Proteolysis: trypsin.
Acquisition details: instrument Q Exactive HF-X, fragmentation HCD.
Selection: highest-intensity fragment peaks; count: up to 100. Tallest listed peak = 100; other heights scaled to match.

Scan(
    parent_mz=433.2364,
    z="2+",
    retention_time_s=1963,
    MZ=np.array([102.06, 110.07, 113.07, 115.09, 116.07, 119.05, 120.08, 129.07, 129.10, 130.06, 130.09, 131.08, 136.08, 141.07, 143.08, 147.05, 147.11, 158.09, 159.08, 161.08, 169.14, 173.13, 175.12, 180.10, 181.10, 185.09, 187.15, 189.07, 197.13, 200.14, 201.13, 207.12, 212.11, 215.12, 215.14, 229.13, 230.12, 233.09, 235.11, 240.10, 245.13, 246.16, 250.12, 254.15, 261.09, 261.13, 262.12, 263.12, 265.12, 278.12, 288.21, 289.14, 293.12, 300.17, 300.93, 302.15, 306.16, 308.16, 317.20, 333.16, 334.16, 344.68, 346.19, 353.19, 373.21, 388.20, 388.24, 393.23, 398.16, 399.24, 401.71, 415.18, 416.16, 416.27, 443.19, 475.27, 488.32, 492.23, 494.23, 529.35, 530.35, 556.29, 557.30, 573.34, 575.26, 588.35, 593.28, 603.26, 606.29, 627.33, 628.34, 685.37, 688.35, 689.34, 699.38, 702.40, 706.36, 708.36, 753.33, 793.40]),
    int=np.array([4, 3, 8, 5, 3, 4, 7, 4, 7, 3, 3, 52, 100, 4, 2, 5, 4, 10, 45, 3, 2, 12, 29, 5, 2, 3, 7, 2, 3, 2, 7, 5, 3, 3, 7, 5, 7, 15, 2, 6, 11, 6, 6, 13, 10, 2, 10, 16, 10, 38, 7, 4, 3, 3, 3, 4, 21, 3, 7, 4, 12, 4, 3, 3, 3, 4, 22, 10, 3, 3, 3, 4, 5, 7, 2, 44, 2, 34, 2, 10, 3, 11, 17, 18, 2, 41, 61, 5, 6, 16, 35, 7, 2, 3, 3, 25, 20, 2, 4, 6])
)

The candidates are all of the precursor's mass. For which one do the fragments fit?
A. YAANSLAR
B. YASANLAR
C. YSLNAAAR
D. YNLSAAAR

Option: D; peptide: YNLSAAAR.

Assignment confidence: 99%
Marked peaks:
y(1)+: 175.12
y(2)+: 246.16
y(3)+: 317.20
y(4)+: 388.24
y(5)+: 475.27
y(6)+: 588.35
y(7)+: 702.40
b(2)+: 278.12
y(1)-NH3+: 158.09
y(2)-NH3+: 229.13
y(3)-NH3+: 300.17
y(7)-NH3+: 685.37
b(2)-NH3+: 261.09
a(2)+: 250.12
internal SAA-H2O: 212.11
internal SAA: 230.12
imm(Y): 136.08